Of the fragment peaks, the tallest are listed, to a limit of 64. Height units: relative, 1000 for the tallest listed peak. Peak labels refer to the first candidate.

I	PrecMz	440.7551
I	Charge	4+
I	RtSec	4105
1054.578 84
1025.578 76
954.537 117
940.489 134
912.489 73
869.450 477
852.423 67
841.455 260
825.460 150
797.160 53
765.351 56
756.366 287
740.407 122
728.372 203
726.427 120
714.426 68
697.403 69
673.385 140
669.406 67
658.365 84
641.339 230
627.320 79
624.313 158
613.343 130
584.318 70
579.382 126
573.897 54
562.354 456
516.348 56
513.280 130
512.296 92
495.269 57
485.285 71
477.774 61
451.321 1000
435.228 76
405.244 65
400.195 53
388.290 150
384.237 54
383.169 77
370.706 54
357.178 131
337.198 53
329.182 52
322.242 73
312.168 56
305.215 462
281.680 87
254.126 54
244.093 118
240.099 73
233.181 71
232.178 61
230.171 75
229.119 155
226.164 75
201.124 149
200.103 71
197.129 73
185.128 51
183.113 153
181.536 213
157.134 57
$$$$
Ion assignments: 451.321 [y1 +K(tmtpro)], 226.164 [y1^2], 579.382 [y2 +Q], 229.119 [b2 +ID], 357.178 [b3 +Q], 740.407 [b6 +LNR], 370.706 [b6^2], 869.450 [b7 +E], 435.228 [b7^2], 562.354 [y2-NH3], 281.680 [y2-NH3^2], 852.423 [b7-NH3], 201.124 [a2], 329.182 [a3], 841.455 [a7], 384.237 [LNR internal], 400.195 [NRE internal], 512.296 [QLNR internal], 513.280 [LNRE internal], 305.215 [intact tag]
Proposed peptide: IDQLNRELAQQK(tmtpro) 0.99
Modified residues: a TMTpro tag on K12
Formula: C69[13C]7H131N21[15N]2O24
Precursor mass error: +0.0 ppm
From protein: MICOS complex subunit Mic60 (Immt, Q8CAQ8)
Protein positions: 411-422
Species: Mus musculus
Precursor neutral mass: 1758.991 Da
Stretches of unproven order: I1-D2, L4-R6, L8-Q10

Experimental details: The sample material stems from Mus musculus. The sample: strain: Ts65Dn x B6C3F1 offspring; material: cerebral cortex synaptic fraction; extract: Triton-insoluble synaptic fraction. Protein cleavage by trypsin. Instrument for these spectra: Orbitrap Fusion.